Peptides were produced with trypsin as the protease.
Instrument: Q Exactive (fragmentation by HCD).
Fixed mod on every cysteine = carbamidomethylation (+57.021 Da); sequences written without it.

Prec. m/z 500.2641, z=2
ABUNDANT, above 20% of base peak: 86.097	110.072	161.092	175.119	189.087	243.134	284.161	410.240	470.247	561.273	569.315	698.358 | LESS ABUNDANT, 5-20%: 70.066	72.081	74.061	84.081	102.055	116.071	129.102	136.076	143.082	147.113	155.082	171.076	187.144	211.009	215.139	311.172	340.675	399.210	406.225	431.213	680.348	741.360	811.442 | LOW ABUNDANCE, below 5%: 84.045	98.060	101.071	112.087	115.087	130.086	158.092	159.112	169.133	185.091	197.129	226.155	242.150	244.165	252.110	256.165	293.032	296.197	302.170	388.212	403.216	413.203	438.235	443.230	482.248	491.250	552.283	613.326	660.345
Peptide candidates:
- STIEVASHR (99%)
Modifications: none
Molecular formula: C41H70N14O15
Theoretical neutral mass: 998.5145 Da
Cleavages seen: 6 of 8
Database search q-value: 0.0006
Residues the ladder does not order: S1-T2, S7-H8
Annotated peaks: {"y1": 175.119, "y3": 399.210, "y4": 470.247, "y5": 569.315, "y6": 698.358, "y7": 811.442, "y7^2": 406.225, "b2": 189.087, "b3": 302.170, "b4": 431.213, "y1-NH3": 158.092, "y5-NH3": 552.283, "y6-H2O": 680.348, "y6-H2O^2": 340.675, "b2-H2O": 171.076, "b3-H2O": 284.161, "a2": 161.092, "a4": 403.216, "internal TI-CO": 187.144, "internal TI-H2O": 197.129, "internal TI": 215.139, "internal IE": 243.134, "imm(V)": 72.081, "imm(T)": 74.061, "imm(E-H2O)": 84.045, "imm(L/I)": 86.097, "imm(E)": 102.055, "imm(H)": 110.072, "imm(R-NH3)": 112.087}